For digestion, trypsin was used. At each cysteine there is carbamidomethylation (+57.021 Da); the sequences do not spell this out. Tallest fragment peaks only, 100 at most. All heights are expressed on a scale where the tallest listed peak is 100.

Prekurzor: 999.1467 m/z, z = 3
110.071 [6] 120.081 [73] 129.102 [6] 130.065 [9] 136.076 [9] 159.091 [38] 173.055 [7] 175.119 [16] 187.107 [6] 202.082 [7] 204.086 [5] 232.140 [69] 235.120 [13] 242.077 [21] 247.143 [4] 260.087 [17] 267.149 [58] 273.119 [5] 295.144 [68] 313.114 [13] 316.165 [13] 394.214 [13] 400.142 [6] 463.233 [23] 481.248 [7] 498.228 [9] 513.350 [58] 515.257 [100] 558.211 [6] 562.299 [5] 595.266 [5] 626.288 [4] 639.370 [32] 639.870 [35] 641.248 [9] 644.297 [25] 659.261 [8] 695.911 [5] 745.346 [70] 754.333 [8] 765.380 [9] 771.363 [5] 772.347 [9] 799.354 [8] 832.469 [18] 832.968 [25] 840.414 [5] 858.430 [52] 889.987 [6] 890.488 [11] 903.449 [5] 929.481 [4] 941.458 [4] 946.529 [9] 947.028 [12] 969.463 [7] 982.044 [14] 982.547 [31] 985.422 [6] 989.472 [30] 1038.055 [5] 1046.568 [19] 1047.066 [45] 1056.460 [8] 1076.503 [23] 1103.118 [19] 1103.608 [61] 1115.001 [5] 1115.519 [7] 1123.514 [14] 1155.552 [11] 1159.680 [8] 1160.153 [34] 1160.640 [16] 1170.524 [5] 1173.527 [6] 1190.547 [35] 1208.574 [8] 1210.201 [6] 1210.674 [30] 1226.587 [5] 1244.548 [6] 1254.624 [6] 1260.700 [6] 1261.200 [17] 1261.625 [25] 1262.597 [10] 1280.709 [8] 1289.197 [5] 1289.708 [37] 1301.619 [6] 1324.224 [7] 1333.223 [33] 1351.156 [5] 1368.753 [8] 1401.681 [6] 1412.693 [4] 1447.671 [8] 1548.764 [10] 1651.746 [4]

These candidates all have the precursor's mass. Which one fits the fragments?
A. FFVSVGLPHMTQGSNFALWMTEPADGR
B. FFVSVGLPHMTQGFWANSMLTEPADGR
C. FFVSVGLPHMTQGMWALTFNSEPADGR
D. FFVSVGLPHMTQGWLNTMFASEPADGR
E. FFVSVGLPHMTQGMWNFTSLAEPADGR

B: FFVSVGLPHMTQGFWANSMLTEPADGR. b and y ions matched to peaks: 14 for A, 21 for B, 13 for C, 13 for D and 13 for E.

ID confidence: secure, 99%
Identified fragments:
* 175.119 = y(1)
* 232.140 = y(2)
* 515.257 = y(5)
* 644.297 = y(6)
* 745.346 = y(7)
* 858.430 = y(8)
* 989.472 = y(9)
* 1076.503 = y(10)
* 1190.547 = y(11)
* 1447.671 = y(13)
* 1651.746 = y(15)
* 1123.514 = y(20) 2+
* 1208.574 = y(22) 2+
* 1301.619 = y(24) 2+
* 1351.156 = y(25) 2+
* 295.144 = b(2)
* 394.214 = b(3)
* 481.248 = b(4)
* 1401.681 = b(13)
* 1548.764 = b(14)
* 903.449 = b(16) 2+
* 498.228 = y(5)-NH3
* 626.288 = y(6)-H2O
* 840.414 = y(8)-H2O
* 1173.527 = y(11)-NH3
* 1244.548 = y(12)-NH3
* 1115.001 = y(20)-NH3 2+
* 463.233 = b(4)-H2O
* 562.299 = b(5)-H2O
* 267.149 = a(2)
* 173.055 = int DG
* 187.107 = int VS
* 202.082 = int NS
* 235.120 = int PH
* 247.143 = int FV
* 273.119 = int ANS
* 595.266 = int PHMTQ
* 110.071 = H immonium
* 120.081 = F immonium
* 159.091 = W immonium